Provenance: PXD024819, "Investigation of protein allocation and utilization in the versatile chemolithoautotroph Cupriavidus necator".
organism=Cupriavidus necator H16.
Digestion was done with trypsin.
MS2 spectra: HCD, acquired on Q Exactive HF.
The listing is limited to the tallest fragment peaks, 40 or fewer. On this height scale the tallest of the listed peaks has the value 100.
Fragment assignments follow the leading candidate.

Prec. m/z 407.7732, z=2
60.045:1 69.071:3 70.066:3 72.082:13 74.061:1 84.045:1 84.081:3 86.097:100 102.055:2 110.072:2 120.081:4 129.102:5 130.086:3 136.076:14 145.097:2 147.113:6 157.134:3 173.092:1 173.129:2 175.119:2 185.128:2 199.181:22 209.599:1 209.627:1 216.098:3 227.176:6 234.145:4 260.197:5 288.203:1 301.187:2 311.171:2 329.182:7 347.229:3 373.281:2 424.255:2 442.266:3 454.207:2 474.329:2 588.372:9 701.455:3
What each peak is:
m/z 74.061: immonium T
m/z 84.081: immonium K-NH3
m/z 86.097: immonium L/I
m/z 129.102: y_1-H2O
m/z 130.086: y_1-NH3
m/z 147.113: y_1
m/z 199.181: a_2
m/z 216.098: int(NT)
m/z 227.176: b_2
m/z 260.197: y_2
m/z 311.171: int(LNT-H2O)
m/z 329.182: int(LNT)
m/z 373.281: y_3
m/z 424.255: b_4-H2O
m/z 442.266: b_4
m/z 474.329: y_4
m/z 588.372: y_5
m/z 701.455: y_6
Peptide: ILNTLLK
Certainty: confident
PTMs: none | Formula: C38H71N9O10 | Mass error: -0.7 ppm | Matched intensity: 73% | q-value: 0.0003 | Source protein: Pyruvate dehydrogenase E1 component (pdhA, Q59097) | Residues: 508-514 | Taxon: Cupriavidus necator